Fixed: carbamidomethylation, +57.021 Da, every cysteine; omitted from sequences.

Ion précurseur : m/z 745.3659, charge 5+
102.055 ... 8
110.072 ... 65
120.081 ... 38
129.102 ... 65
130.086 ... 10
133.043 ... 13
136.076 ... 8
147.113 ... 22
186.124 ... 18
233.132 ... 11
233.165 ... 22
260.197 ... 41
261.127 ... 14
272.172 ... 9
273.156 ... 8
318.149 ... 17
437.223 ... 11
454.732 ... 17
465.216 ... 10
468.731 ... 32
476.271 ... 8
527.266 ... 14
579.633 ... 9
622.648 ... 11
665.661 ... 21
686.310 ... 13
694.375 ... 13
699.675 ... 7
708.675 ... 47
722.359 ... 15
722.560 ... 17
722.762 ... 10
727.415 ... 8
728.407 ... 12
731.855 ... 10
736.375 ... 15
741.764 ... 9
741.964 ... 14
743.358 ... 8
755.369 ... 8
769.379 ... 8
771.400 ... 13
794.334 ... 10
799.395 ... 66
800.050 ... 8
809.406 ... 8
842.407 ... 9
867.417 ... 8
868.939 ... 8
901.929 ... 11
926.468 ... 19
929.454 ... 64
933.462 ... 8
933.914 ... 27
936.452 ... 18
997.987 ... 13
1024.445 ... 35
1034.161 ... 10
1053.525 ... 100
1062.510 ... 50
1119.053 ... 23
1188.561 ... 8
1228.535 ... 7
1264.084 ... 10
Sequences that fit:
  DSRPETLHPGRPQPPAEEELCSGKPFDAFTDLK picked at isotope +1: 90%
Chemical formula: C162H249N45O54S
Theoretical neutral mass: 3720.7842 Da
Bond coverage: 15 of 32
Source protein: Vitronectin (VTN, P04004)
Measured neutral mass: 3721.793 Da (M+1 peak)
Order taken from the database: D1-T6, P9-Q13, P14-A16, C21-K24, P25-F26, A28-F29, T30-D31
Identified fragments: 147.113 is y1 | 260.197 is y2 | 476.271 is y4 | 694.375 is y6 | 809.406 is y7 | 1053.525 is y9 | 527.266 is y9^2+ | 743.358 is y13^2+ | 929.454 is y25^3+ | 686.310 is b6 | 799.395 is b7 | 936.452 is b8 | 468.731 is b8^2+ | 736.375 is b13^2+ | 868.939 is b16^2+ | 579.633 is b16^3+ | 933.462 is b17^2+ | 622.648 is b17^3+ | 997.987 is b18^2+ | 665.661 is b18^3+ | 1062.510 is b19^2+ | 708.675 is b19^3+ | 1119.053 is b20^2+ | 129.102 is y1-H2O | 130.086 is y1-NH3 | 771.400 is a7 | 741.764 is prec-NH3^5+ | 186.124 is internal GK | 273.156 is internal SGK | 102.055 is imm(E) | 110.072 is imm(H) | 120.081 is imm(F) | 133.043 is imm(C(cam)) | 741.964 is prec-NH3^5+ 13C

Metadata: The sample was obtained from Homo sapiens. Recorded for this sample: material: stimulated saliva; extract: LysC and trypsin digest; method: nano-LC C18 reversed phase, Q Exactive HF, top12 DDA HCD. Frag. method: HCD.